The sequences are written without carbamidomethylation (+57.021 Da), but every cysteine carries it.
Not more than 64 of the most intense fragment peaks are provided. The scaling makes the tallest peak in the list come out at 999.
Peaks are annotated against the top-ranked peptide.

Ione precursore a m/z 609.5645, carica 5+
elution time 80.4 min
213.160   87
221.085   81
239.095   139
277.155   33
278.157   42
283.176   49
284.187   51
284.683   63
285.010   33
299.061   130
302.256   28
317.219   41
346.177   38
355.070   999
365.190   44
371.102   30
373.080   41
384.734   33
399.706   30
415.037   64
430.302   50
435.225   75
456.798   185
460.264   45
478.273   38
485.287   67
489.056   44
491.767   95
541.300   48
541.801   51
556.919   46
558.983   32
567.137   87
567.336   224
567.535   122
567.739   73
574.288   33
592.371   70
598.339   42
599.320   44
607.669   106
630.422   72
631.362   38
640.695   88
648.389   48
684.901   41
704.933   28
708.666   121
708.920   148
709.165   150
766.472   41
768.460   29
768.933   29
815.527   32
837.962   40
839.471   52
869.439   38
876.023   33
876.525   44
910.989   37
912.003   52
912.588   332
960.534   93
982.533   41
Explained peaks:
y_3+ 317.219
y_4+ 430.302
y_6+ 630.422
y_8+ 815.527
y_9+ 912.588
y_9++ 456.798
y_12++ 648.389
y_13++ 704.933
y_16++ 876.023
y_25^5 567.137
b_2+ 213.160
b_9++ 541.300
b_13++ 768.933
b_9++ 13C 541.801
y_25^5 13C 567.336
y_25^5 13C2 567.535
y_25^5 13C3 567.739
y_16++ 13C 876.525
Match: VLPHRYPFALVDKVLHFVPGKSIIGIK
Est. probability: 0.90
Not ruled out: n/a
Precursor mass error: -1.2 ppm
Intensity explained: 30%
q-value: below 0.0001
Protein's organism: Ectocarpus siliculosus
Neutral mass: 3042.786 Da

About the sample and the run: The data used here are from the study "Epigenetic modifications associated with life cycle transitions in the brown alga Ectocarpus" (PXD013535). Organism(s): Ectocarpus siliculosus. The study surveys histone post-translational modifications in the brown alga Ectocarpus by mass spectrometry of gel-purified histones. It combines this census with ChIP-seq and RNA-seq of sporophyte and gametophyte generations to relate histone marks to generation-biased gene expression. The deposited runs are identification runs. Recorded for this sample: strain: Ec32; material: histones from isolated nuclei; extract: acid-extracted histones, SDS-PAGE gel band, protease digest. Proteolytic enzyme: trypsin. Tandem mass spectra were obtained on Q Exactive HF-X by means of HCD fragmentation.